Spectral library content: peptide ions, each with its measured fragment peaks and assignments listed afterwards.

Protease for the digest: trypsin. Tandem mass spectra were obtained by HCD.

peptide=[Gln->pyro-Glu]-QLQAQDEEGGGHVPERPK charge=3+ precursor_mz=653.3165
152.056	574	?
155.081	42	?
168.065	216	?
171.076	30	?
183.076	50	?
186.076	204	?
197.128	155	a2
200.103	34	internal QA
204.086	999	?
216.088	50	?
225.123	106	b2
232.083	28	?
242.150	36	internal LQ
245.076	23	internal DE
307.033	23	?
311.134	29	?
313.684	43	y5^2
330.059	25	?
348.070	25	?
353.181	433	b3
361.025	22	?
366.138	33	?
383.203	45	internal PER
400.267	35	y3
408.199	24	?
424.219	130	b4
431.086	30	?
498.266	42	?
517.279	67	y10^2
572.609	35	?
572.798	26	y11-H2O^2
578.611	54	y16^3
581.319	24	?
581.803	81	y11^2
606.323	23	?
608.474	34	?
609.332	26	y5-NH3
626.362	327	y5
646.322	93	y12^2
647.642	94	precursor-NH3^3
682.240	25	?
682.860	40	?
701.742	22	?
703.834	310	y13^2
725.431	65	y6
736.354	26	?
754.030	38	?
758.860	35	y14-H2O^2
759.355	78	y14-NH3^2
767.864	213	y14^2
785.864	55	?
803.382	339	y15^2
858.906	33	y16-NH3^2
958.561	31	?
980.398	27	?
1033.556	52	y10
1161.635	49	?
1162.623	91	?
1168.294	23	?
1307.685	23	?
1308.692	36	?
1365.719	26	?
1511.770	44	?
1527.766	29	?
Match probability: 0.99

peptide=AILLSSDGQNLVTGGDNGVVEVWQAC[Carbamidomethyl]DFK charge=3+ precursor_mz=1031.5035
157.134	69	a2
159.091	43	imm W
159.406	27	?
168.066	34	?
169.049	29	?
169.133	26	?
185.128	93	b2
186.076	27	?
204.086	149	?
221.459	24	?
227.731	244	?
227.747	999	?
229.118	60	?
231.502	23	?
274.092	42	?
294.182	29	y2
298.212	119	b3
315.144	37	?
366.139	34	?
387.851	27	?
409.208	30	y3
569.238	79	y4
573.267	29	?
640.275	81	y5
768.332	73	y6
856.927	66	?
906.962	42	?
941.926	29	?
954.410	170	y7
990.956	28	y18^2
1020.507	36	?
1026.168	40	?
1053.480	73	y8
1112.589	54	b11
1182.521	76	y9
1211.665	41	b12
1281.591	174	y10
1312.723	43	b13
1437.691	37	y12
Match probability: 0.99